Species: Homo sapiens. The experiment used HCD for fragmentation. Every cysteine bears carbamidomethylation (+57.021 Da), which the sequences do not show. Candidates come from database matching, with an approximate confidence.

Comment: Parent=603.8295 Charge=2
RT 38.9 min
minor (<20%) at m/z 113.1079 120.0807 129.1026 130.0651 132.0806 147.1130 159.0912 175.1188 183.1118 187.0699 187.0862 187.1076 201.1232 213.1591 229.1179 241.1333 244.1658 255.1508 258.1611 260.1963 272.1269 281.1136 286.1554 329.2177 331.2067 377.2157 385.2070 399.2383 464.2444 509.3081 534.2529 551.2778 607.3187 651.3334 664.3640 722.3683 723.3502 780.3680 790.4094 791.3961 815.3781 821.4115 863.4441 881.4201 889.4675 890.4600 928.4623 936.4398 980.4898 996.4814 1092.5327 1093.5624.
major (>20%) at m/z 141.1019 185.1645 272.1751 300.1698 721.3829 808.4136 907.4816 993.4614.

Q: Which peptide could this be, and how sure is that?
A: LWVSGLSSTTR
Probability correct: 99%

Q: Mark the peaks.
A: 175.1188: y1+; 377.2157: y3+; 464.2444: y4+; 551.2778: y5+; 664.3640: y6+; 721.3829: y7+; 808.4136: y8+; 907.4816: y9+; 1093.5624: y10+; 300.1698: b2+; 399.2383: b3+; 534.2529: y5-NH3+; 790.4094: y8-H2O+; 791.3961: y8-NH3+; 889.4675: y9-H2O+; 890.4600: y9-NH3+; 272.1751: a2+; 183.1118: int LS-H2O; 187.1076: int VS; 201.1232: int LS; 258.1611: int WV-CO; 286.1554: int WV; 159.0912: imm. W

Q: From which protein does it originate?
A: Scaffold attachment factor B2 (SAFB2, Q14151), residues 409 to 419.

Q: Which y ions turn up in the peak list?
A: y1, y3, y4, y5, y6, y7, y8, y9 and y10.

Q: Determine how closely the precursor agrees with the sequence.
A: Error in ppm: +3.3 (calculated m/z 603.8275).

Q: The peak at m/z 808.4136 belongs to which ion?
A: m/z 808.4136, ion y8+, the last 8 residues (SGLSSTTR), charge 1+.